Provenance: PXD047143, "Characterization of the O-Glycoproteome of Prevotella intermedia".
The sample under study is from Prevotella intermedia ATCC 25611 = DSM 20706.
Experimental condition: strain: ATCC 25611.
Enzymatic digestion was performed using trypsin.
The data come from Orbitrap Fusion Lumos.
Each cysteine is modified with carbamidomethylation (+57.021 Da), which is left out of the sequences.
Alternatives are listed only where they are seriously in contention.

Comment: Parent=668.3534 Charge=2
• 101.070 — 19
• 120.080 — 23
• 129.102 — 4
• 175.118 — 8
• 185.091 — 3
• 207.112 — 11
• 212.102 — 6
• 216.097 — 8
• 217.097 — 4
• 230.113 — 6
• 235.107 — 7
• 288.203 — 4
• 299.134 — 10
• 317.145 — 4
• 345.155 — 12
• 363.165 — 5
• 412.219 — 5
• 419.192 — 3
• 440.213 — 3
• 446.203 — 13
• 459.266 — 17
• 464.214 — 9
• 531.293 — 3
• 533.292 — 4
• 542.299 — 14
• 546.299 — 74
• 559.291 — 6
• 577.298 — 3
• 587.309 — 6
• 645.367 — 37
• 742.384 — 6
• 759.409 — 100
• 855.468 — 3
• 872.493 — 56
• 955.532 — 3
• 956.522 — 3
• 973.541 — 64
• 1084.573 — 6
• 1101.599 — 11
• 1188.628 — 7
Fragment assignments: 175.12 y1; 288.20 y2; 459.27 y4; 546.30 y5; 645.37 y6; 759.41 y7; 872.49 y8; 973.54 y9; 1101.60 y10; 1188.63 y11; 235.11 b2; 363.17 b3; 464.21 b4; 577.30 b5; 742.38 y7-NH3; 855.47 y8-NH3; 955.53 y9-H2O; 956.52 y9-NH3; 1084.57 y10-NH3; 542.30 y10-H2O^2; 217.10 b2-H2O; 345.16 b3-H2O; 446.20 b4-H2O; 559.29 b5-H2O; 207.11 a2; 212.10 int QT-H2O; 216.10 int SQ; 230.11 int QT; 299.13 int SQT-H2O; 317.15 int SQT; 101.07 Imm-Q; 120.08 Imm-F
Top hit: FSQTLNVSGNIR
Posterior probability: 0.99
Molecular formula: C57H94N18O19 | Calculated monoisotopic mass: 1334.6943 Da | Precursor error: -1.5 ppm | Explained intensity: 95% | Cleavages seen: 10 of 11 | Neutral mass: 1334.692 Da | Order not shown by the fragments: G9-N10